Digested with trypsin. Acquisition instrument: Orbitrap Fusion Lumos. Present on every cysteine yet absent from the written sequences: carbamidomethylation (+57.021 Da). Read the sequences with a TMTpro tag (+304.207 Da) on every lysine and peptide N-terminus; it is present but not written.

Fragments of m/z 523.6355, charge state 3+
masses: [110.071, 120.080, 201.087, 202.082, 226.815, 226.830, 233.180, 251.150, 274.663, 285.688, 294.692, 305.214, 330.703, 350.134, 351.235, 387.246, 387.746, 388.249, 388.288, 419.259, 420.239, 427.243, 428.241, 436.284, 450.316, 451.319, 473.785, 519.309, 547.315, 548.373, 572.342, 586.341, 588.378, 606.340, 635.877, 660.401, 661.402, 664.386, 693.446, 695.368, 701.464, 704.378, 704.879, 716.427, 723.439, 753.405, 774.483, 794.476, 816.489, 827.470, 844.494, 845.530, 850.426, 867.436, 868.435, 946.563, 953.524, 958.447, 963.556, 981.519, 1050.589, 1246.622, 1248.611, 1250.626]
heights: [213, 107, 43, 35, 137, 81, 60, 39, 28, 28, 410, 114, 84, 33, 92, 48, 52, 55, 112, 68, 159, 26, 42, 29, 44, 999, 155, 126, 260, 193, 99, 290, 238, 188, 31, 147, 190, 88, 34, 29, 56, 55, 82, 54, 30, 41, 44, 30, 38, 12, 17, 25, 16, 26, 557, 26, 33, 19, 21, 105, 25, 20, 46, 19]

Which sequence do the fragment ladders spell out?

Precursor m/z 523.6355 at 3+ works out to 1567.885 Da neutral mass.

y ladder, read from the C-terminal end, beginning with water plus a proton (19.018):
y1 451.319: +432.301 = K(+304.21)
y2 588.378: +137.059 = H
y3 701.464: +113.086 = L/I
y4 816.489: +115.025 = D
y5 963.556: +147.067 = F
y6 1050.589: +87.033 = S
From the last y ion to the intact peptide (MH+): 518.30 = possibly D + V, after taking off the terminal +304.21 (order not shown)

b ladder, starting at 1.007 for a proton, read from the N-terminus:
b1 420.239: +419.232 = D with the terminal +304.21
b2 519.309: +99.070 = V
b3 606.340: +87.031 = S
b4 753.405: +147.065 = F
b5 868.435: +115.030 = D
b6 981.519: +113.084 = L/I
Mass difference, last b ion to MH+ minus H2O: 569.36 = possibly H + K(+304.21) (order not shown)

Sequence matched: DVSFDLHK (theoretical mass 1567.886 Da). The steps do not tell L from I, so the letters chosen there are not shown by the ladders.

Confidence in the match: secure
Interpreted peaks: 451.319 [y(1)], 868.435 [b(5)], 294.692 [y(2)(2+)], 588.378 [y(2)], 110.071 [immonium H], 606.340 [b(3)], 420.239 [b(1)], 519.309 [b(2)], 305.214 [tag ion], 120.080 [immonium F], 981.519 [b(6)], 351.235 [y(3)(2+)], 701.464 [y(3)], 753.405 [b(4)], 251.150 [internal LH], 816.489 [y(4)], 350.134 [internal SFD], 953.524 [a(6)], 1050.589 [y(6)], 963.556 [y(5)], 850.426 [b(5)-H2O]